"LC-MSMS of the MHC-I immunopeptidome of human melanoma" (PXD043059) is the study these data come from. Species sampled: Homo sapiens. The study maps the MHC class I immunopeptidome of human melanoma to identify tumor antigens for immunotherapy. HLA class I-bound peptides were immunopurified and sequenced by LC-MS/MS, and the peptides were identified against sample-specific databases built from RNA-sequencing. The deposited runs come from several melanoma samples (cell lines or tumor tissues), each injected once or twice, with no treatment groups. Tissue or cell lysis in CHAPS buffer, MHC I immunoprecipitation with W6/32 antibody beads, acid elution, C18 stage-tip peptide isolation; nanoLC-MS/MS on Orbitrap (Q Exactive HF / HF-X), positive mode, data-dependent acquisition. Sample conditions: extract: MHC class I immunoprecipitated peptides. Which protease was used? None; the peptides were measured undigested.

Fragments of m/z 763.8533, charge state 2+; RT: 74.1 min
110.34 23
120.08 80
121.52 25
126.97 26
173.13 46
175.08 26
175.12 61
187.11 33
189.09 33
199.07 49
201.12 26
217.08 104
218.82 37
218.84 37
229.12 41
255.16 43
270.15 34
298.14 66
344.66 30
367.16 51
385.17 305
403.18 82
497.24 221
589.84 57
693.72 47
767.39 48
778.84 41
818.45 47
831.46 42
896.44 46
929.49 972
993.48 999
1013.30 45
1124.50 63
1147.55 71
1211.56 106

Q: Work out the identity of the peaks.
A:
- y1, 175.12
- y6, 767.39
- y8, 993.48
- y8^2+, 497.24
- y10, 1211.56
- b2, 217.08
- b4, 403.18
- y8-64, 929.49
- y10-64, 1147.55
- b2-18, 199.07
- b3-18, 298.14
- b4-18, 385.17
- a2, 189.09
- TV-28 internal, 173.13
- VS internal, 187.11
- TV internal, 201.12
- immonium F, 120.08

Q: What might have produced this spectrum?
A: DTVSMPEFM[Oxidation]ANLR - 99%

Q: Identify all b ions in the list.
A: b2 and b4.

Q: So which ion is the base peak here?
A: m/z 993.48 is due to y8, that is, the last 8 residues (PEFMANLR), charge 1+.

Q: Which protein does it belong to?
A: Unconventional myosin-Id (MYO1D, O94832), residues 18 to 30.